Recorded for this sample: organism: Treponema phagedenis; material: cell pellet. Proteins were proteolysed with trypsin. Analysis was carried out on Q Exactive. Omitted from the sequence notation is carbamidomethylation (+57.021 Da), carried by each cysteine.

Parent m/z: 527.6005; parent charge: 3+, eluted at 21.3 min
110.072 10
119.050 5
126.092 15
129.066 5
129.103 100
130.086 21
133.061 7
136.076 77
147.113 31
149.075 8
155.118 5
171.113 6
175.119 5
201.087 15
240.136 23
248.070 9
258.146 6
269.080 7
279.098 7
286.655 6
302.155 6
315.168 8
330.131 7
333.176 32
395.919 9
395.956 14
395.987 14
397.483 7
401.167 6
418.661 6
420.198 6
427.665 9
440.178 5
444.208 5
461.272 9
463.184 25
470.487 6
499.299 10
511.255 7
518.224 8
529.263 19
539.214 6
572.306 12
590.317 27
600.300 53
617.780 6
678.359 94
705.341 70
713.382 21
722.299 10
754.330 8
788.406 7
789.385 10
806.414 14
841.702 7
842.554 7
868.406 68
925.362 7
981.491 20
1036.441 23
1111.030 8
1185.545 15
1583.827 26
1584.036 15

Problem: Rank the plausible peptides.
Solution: KAAEEALYN(+0.98)EKGEK
P(correct): 99%
Other contenders: none close

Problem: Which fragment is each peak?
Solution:
129.103 → y_1-H2O
130.086 → y_1-NH3
136.076 → immonium Y
147.113 → y_1
201.087 → internal AE
258.146 → y_2-H2O
279.098 → internal YN(+0.98)
286.655 → y_5-H2O²⁺
315.168 → y_3-H2O
330.131 → internal AEE
333.176 → y_3
401.167 → internal AAEE
444.208 → internal EKGE
461.272 → y_4
511.255 → b_5-H2O
529.263 → b_5
572.306 → y_5-H2O
590.317 → y_5
600.300 → b_6
705.341 → y_6
713.382 → b_7
868.406 → y_7
981.491 → y_8

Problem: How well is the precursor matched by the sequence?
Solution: The m/z should be 527.5983 in theory, so the error is +4.2 ppm.